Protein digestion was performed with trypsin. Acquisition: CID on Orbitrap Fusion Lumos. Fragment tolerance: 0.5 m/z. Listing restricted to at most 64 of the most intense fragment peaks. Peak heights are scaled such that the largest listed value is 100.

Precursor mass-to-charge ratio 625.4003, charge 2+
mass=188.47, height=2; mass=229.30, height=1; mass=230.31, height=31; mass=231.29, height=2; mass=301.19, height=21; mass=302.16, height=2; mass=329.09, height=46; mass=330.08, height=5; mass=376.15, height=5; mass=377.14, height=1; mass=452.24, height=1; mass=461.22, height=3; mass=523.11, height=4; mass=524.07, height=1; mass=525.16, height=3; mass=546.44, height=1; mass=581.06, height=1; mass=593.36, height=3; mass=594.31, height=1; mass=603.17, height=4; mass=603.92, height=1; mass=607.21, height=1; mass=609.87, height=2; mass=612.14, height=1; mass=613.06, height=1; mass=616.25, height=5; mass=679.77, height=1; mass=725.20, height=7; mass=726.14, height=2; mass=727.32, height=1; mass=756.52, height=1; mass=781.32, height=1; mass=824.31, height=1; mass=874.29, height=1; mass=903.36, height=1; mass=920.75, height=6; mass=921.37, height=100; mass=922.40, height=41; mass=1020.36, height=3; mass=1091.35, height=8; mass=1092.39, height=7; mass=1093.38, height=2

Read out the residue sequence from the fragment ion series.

Neutral precursor mass: 1248.786 Da, from m/z 625.4003 at charge 2+.

y series | from C-terminus | start H2O + H+ (19.018):
y1 376.15: +357.13 = K(+229.16)
y2 523.11: +146.96 = F
y4 725.20: +202.09 = maybe A + M, or C + V, or D + S, or T + T; order not shown
y6 921.37: +196.17 = maybe P + V; order not shown
Subtracting the last y ion from MH+: 328.42 = V with the terminal +229.16

Stepping through the b ions from the N-terminus, beginning from a proton (1.007):
b1 329.09: +328.08 = V with the terminal +229.16
b3 525.16: +196.07 = maybe P + V; order not shown

Combined: [+229.1629]-V[196.07 Da][202.09 Da]FK[+229.1629]. These steps give only the mass of each gap.

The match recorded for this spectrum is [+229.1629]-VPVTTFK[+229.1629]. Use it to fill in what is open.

PV weighs 196.121, for the gap of 196.07.
TT weighs 202.095, for the gap of 202.09.
Calculated mass 1248.785 Da; observed 1248.786 Da.

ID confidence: 0.95
Annotation: {"301.19": "a1+", "329.09": "b1+", "376.15": "y1+", "377.14": "y1+ 13C", "461.22": "y6++", "523.11": "y2+", "524.07": "y2+ 13C", "525.16": "b3+", "616.25": "p-H2O++", "725.20": "y4+", "726.14": "y4+ 13C", "921.37": "y6+", "922.40": "y6+ 13C"}